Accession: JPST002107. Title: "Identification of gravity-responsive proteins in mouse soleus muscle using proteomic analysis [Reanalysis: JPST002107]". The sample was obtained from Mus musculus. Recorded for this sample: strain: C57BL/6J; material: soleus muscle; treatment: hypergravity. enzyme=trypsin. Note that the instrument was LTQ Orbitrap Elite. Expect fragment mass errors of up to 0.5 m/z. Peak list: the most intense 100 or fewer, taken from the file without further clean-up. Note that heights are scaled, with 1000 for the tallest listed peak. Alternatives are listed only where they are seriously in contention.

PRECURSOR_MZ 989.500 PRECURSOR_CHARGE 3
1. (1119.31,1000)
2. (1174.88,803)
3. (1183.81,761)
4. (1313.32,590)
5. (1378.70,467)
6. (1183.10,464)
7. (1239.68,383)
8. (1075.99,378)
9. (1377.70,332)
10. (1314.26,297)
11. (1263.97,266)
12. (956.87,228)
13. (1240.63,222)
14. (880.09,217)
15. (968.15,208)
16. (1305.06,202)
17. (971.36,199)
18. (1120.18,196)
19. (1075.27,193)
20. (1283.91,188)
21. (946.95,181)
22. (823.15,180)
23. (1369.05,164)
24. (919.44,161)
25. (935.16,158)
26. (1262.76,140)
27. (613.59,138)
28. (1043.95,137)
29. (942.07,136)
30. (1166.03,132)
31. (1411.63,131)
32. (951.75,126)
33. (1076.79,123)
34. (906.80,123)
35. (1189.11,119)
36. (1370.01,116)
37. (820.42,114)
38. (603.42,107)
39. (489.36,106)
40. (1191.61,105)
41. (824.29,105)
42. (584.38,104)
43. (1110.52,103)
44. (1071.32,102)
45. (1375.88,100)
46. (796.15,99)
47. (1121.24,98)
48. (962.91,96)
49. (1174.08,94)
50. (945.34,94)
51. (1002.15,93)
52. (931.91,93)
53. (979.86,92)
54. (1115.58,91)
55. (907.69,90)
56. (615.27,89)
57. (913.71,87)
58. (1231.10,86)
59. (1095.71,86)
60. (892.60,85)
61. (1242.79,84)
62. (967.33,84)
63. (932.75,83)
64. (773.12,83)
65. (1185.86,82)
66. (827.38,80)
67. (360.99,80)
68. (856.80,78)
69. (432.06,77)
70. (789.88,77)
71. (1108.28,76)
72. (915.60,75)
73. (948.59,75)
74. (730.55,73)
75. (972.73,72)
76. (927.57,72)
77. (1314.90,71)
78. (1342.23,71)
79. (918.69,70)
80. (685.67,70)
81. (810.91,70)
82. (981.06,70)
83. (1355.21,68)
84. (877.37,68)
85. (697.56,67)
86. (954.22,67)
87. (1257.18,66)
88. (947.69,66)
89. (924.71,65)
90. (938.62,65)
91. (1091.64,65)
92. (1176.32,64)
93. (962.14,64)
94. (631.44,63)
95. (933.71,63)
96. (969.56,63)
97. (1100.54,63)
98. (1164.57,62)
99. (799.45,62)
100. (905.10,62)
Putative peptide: IVEFLQSFDEITAMTGDGVNDAPALK[+57.0215]K (prob. 0.35); alternatively IVEFLQSFDEITAM[+57.0215]TGDGVNDAPALKK (prob. 0.20); alternatively IVEFLQSFDEITAMTGDGVND[+57.0215]APALKK (prob. 0.05); alternatively IVEFLQSFDEITAMTGD[+57.0215]GVNDAPALKK (prob. 0.05)
Peaks accounted for under the best match:
1119.31 → y21++
1313.32 → y24++
1183.10 → y22++
1239.68 → y23++
1075.99 → y20++
1377.70 → y25++
880.09 → y17++
613.59 → y5
489.36 → b4
1191.61 → b10-NH3
584.38 → b5-H2O
1002.15 → y19++
773.12 → y15++
730.55 → b6